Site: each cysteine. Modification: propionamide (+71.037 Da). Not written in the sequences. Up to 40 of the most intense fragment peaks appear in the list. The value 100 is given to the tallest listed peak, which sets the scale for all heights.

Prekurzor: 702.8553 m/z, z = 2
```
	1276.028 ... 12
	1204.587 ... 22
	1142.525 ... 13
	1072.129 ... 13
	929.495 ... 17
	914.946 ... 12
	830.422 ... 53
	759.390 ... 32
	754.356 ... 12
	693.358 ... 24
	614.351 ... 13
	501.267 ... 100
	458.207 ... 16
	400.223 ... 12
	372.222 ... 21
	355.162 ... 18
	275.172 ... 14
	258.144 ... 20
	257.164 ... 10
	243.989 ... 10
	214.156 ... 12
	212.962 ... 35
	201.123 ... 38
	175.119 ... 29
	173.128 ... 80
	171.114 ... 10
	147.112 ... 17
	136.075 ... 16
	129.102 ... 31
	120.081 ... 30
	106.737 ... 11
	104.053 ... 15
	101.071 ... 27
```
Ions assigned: 501.267 y4; 173.128 a2; 830.422 y7; 201.123 b2; 129.102 y1-H2O; 101.071 imm(Q); 1204.587 y11; 258.144 b3; 355.162 internal PEQ; 929.495 y8; 147.112 y1; 458.207 b5-H2O; 104.053 imm(M); 275.172 y2; 614.351 y5; 171.114 internal LG
Potential peptides:
1. SLGSMVSEIPEQK	99%
Mods: none
Formula: C59H101N15O22S
Theoretical neutral mass: 1403.6966 Da
Precursor error: -0.4 ppm
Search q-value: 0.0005
Termini: one end was not made by the enzyme

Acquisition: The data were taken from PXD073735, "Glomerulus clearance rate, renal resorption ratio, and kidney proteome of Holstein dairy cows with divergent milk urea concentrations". Origin (species): Bos taurus. Conditions of this sample: strain: German Holstein; material: kidney cortex and medulla; medium: total mixed ration, 15% crude protein. The peptides result from digestion with trypsin. The mass spectrometer was Q Exactive HF.